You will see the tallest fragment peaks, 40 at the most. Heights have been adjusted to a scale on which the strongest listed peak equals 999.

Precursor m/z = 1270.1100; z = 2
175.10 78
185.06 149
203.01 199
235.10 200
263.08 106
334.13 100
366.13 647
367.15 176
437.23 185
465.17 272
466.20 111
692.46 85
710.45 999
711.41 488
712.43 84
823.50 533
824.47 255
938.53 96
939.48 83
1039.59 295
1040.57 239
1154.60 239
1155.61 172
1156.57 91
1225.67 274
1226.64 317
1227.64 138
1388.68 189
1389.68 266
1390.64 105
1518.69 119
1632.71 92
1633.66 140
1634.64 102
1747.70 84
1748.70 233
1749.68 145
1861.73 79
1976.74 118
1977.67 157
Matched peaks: 175.10 (a2); 185.06 (y1 or b2-H2O); 203.01 (b2); 366.13 (b3); 367.15 (b3 13C); 437.23 (a4); 465.17 (b4); 466.20 (b4 13C); 692.46 (y6-H2O); 710.45 (y6); 711.41 (y6 13C); 823.50 (y7); 824.47 (y7 13C); 938.53 (y8); 1039.59 (y9); 1040.57 (y9 13C); 1154.60 (y10); 1155.61 (y10 13C); 1225.67 (y11); 1388.68 (y12); 1632.71 (y14); 1747.70 (y15)
Candidate: MAYVVDLDDEYADTDIPTTLIR[+10.0083] - 99%
Modifications: a heavy SILAC label on R22 | Molecular formula: C105[13C]6H173N21[15N]4O40S | Share of listed intensity explained: 69% | Source protein: Protein Red (IK, Q13123) | Taxon: Homo sapiens | Residues whose order the peaks leave open: M1-A2, V5-L7, D9-E10, P17-R22

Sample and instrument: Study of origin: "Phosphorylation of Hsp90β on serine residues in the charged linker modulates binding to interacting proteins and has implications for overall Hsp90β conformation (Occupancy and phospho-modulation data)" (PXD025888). Sample organism: Homo sapiens. Spectrometer: Orbitrap Fusion. Fragment m/z values are accurate only to about 0.5.